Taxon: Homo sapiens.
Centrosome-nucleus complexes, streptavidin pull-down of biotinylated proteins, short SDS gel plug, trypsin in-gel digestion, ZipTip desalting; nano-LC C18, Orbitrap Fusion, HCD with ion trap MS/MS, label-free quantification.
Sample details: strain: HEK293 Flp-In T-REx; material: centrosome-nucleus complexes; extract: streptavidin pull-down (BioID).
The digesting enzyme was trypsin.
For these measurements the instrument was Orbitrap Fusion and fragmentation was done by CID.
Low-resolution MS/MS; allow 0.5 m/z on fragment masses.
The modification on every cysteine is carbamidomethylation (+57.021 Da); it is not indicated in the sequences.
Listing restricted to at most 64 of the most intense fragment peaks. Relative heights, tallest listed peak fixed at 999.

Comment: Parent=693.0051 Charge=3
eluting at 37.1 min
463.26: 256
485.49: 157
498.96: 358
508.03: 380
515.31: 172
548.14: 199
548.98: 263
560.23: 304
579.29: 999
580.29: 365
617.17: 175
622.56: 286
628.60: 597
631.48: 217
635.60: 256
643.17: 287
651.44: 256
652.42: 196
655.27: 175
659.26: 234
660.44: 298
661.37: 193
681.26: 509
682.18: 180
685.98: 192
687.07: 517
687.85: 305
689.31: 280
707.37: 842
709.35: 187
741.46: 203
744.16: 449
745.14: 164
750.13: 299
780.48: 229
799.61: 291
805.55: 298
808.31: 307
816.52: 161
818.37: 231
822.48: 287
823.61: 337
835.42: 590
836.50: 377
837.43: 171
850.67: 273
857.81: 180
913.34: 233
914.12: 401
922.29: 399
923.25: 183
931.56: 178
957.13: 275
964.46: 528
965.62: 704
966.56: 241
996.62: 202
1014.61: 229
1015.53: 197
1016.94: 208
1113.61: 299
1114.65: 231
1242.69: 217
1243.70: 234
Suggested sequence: FSEVKPAGPTVEQQGEM[+15.9949]AR
Chance of being right: 0.99
Runners-up: none close
Mods: oxidation on M17
Molecular formula: C88H141N25O31S
Mass error: -0.5 ppm
Bonds covered: 11 of 18
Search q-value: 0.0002
Cleavage: one end was not made by the enzyme
Order not shown by the fragments: P6-G8, P9-T10, G15-R19
Interpreted peaks: 579.29 y(5); 707.37 y(6); 965.62 y(18)²⁺; 835.42 y(7); 964.46 y(8); 687.07 parent-H2O³⁺; 744.16 y(14)²⁺; 922.29 y(17)²⁺; 508.03 b(10)²⁺; 836.50 y(7)+i; 580.29 y(5)+i; 498.96 b(10)-H2O²⁺; 808.31 y(15)²⁺; 750.13 b(14)²⁺; 1113.61 b(11); 689.31 y(6)-H2O; 463.26 b(4); 818.37 y(7)-NH3; 1114.65 b(11)+i; 1014.61 b(10); 1242.69 b(12); 631.48 y(11)²⁺; 685.98 b(13)²⁺; 857.81 y(16)²⁺; 816.52 b(8)